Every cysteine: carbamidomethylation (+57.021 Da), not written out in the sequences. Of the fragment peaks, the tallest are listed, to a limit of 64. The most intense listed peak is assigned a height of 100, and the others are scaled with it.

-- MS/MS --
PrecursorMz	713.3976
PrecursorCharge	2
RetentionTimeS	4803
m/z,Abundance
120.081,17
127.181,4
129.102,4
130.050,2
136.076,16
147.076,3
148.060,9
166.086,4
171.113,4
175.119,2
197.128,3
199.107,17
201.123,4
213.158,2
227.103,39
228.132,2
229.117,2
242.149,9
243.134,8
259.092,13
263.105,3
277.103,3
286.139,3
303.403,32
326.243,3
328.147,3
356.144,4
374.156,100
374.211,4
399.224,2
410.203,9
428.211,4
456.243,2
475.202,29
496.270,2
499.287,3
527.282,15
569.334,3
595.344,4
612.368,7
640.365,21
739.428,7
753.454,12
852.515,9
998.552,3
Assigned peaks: 148.060: y1 +E, 277.103: y2 +E, 374.156: y3 +P, 475.202: y4 +T, 242.149: b3 +AGL, 428.211: b5 +AD, 527.282: b6 +V, 640.365: b7 +I, 753.454: b8 +I, 852.515: b9 +V, 130.050: y1-H2O, 259.092: y2-H2O, 356.144: y3-H2O, 410.203: b5-H2O, 499.287: a6, 612.368: a7, 171.113: internal GL, 199.107: internal TP, 201.123: internal VT, 213.158: internal VI, 227.103: internal PE, 286.139: internal ADV, 326.243: internal VII, 328.147: internal TPE, 399.224: internal LADV
Shortlist:
1. AGLADVIIVVTPEE | very high, 99%
Chemical formula: C64H108N14O22
Theoretical neutral mass: 1424.7763 Da
Error: +3.1 ppm
Explained intensity: 72%
Termini: one end was not made by the enzyme
Order not shown by the fragments: A1-L3, A4-D5

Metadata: Proteins were proteolysed with trypsin. Ion dissociation was performed by HCD.